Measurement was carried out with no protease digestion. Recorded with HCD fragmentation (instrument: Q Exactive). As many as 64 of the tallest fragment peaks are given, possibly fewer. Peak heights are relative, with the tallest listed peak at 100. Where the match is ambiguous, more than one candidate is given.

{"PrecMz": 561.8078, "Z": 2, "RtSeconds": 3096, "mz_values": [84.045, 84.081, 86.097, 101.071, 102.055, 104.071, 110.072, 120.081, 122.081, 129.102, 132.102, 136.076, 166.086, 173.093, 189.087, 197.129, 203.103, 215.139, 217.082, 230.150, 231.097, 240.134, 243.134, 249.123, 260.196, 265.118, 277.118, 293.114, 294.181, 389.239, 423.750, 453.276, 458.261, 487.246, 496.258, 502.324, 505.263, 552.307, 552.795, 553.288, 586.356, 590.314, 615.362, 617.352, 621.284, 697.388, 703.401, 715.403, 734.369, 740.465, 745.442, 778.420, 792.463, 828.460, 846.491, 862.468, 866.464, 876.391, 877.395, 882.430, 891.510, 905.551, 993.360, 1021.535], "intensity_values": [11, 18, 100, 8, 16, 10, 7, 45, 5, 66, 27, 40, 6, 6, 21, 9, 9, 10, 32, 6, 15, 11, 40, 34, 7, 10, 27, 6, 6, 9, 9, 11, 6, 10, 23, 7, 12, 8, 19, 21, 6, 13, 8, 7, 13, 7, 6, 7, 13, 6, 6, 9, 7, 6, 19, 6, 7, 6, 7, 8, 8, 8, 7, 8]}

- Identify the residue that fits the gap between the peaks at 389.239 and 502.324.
  Subtraction gives 113.085, which matches the residue mass of leucine or isoleucine (L/I) (113.084).

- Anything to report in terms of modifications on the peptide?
  Nope.

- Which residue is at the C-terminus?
  Leucine or isoleucine [L/I].

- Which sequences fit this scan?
  #1 FETKDIKEI	confident

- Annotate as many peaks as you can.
  84.045 = imm. E-H2O, 84.081 = imm. K-NH3, 86.097 = imm. L/I, 102.055 = imm. E, 120.081 = imm. F, 132.102 = y1, 203.103 = internal ET-CO, 230.150 = internal TK, 231.097 = internal ET, 243.134 = y2-H2O, 249.123 = a2, 277.118 = b2, 389.239 = y3, 423.750 = y7^2, 458.261 = internal TKDI, 496.258 = b8^2, 502.324 = y4, 552.795 = parent-H2O^2, 553.288 = parent-NH3^2, 617.352 = y5, 621.284 = b5, 734.369 = b6, 745.442 = y6, 846.491 = y7, 862.468 = b7

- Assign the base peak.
  The ion imm. L/I gives the peak at m/z 86.097; it corresponds to the immonium ion of leucine or isoleucine.

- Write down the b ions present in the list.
  b2, b5, b6, b7 and b8.